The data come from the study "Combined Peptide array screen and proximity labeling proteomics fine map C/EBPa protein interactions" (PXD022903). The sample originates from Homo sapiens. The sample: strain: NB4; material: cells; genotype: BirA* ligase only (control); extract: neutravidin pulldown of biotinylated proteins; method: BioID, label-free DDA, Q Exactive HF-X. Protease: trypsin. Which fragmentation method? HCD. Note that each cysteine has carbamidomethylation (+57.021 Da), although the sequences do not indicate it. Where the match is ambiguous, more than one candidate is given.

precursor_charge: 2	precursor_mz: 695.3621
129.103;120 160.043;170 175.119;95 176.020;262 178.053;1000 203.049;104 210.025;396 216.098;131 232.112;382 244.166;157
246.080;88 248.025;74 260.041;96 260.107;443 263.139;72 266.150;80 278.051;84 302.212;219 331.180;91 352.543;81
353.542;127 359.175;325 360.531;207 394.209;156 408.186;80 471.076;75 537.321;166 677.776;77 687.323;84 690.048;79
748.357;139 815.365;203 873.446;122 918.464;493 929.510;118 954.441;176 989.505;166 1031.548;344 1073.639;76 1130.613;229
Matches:
1. CVVIGLQSTGEAR	90%
Error: +1.0 ppm
Share of listed intensity explained: 33%
Bonds covered: 5 of 12
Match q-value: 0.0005
Neutral mass: 1388.710 Da
Assignments: 175.119 = y1, 232.112 = a2, 260.107 = b2, 331.180 = a3, 359.175 = b3, 748.357 = y7, 918.464 = y9, 1031.548 = y10, 1130.613 = y11